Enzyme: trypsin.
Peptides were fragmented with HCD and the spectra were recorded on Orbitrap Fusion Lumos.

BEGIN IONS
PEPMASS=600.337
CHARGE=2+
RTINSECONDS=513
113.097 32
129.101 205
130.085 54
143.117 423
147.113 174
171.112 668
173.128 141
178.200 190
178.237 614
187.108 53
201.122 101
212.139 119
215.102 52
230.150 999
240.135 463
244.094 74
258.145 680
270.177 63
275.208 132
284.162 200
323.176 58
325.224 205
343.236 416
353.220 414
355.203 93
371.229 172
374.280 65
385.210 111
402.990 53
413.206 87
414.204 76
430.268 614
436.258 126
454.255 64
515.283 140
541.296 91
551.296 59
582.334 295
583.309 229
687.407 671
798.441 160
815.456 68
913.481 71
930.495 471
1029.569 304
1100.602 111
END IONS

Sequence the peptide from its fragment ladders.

The precursor is at m/z 600.337, its charge is 2+, and its neutral mass is 1198.659 Da.

y fragments, read from the C-terminus, starting with one water and one proton (19.018):
y1 147.113: +128.095 = K
y2 275.208: +128.095 = K
y3 374.280: +99.072 = V
y 687.407: +313.127 = a stretch that the mass alone does not identify
y 815.456: +128.049 = Q
y 930.495: +115.039 = D
y 1029.569: +99.074 = V
y 1100.602: +71.033 = A
Last y ion to whole peptide (MH+): 99.06 = V

Beginning at a proton (1.007), read the b ions from the N-terminus:
b2 171.112: +170.105 = a gap (could be A + V, or G + L/I, in either order)
b3 270.177: +99.065 = V
b4 385.210: +115.033 = D

From these steps alone: VAVDQ{313.127}VKK.

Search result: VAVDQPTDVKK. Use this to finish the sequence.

313.127 Da is PTD, whose residues add up to 313.127.
Its calculated mass is 1198.656 Da, and the precursor gives 1198.659.

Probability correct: 0.99
Marked peaks: 687.41: y6 | 171.11: b2 | 930.50: y8 | 143.12: a2 | 1029.57: y9 | 129.10: y1-H2O | 147.11: y1 | 798.44: y7-NH3 | 515.28: y9 2+ | 275.21: y2 | 385.21: b4 | 1100.60: y10 | 541.30: int PTDVK | 413.21: int PTDV | 815.46: y7 | 374.28: y3 | 270.18: b3 | 130.09: y1-NH3